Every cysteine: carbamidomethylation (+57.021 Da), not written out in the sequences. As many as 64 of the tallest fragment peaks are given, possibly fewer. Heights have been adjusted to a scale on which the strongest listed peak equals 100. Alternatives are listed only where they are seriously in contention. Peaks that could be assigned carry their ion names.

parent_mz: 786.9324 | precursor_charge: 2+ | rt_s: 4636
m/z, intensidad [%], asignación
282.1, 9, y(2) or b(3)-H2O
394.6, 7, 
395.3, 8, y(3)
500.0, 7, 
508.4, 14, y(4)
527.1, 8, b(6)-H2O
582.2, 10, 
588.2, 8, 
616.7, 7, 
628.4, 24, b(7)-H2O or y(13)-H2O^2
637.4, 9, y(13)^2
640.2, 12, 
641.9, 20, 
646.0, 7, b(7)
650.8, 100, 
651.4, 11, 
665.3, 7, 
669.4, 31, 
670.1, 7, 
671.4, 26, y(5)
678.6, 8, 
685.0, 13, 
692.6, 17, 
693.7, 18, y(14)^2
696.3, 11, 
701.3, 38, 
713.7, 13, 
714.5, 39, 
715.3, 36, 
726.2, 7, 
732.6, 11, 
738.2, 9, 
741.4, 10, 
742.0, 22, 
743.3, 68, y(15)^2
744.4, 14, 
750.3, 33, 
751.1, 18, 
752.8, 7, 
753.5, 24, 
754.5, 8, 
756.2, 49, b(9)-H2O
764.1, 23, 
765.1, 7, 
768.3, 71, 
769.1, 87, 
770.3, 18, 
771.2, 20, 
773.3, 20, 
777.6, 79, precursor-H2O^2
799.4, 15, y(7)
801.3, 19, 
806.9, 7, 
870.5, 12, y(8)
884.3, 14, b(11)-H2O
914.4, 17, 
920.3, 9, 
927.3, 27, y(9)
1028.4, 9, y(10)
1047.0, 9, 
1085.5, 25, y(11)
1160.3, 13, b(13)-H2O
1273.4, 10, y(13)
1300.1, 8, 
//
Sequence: SVIGMGTGAGAYILTR[Label:13C(6)]
P(correct): 0.99
Precursor error: +4.2 ppm
Explained intensity: 34%
Cleavages seen: 11 of 15
Source protein: Protein NDRG1 (Ndrg1, Q62433)
Position in protein: 133-148
Species: Mus musculus
Order taken from the database: G4-M5, G10-A11, L14-R16

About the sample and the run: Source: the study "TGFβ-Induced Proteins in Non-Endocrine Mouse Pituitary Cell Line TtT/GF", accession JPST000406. Species of origin: Mus musculus. Sample conditions: strain: TtT/GF; material: cultured cells; silac mix: vehicle (light) and TGFβ (heavy); fraction: fraction 19. Cleavage enzyme: trypsin. Acquisition was done on LTQ Orbitrap. Fragments were measured at unit resolution, so match them within 0.5 m/z.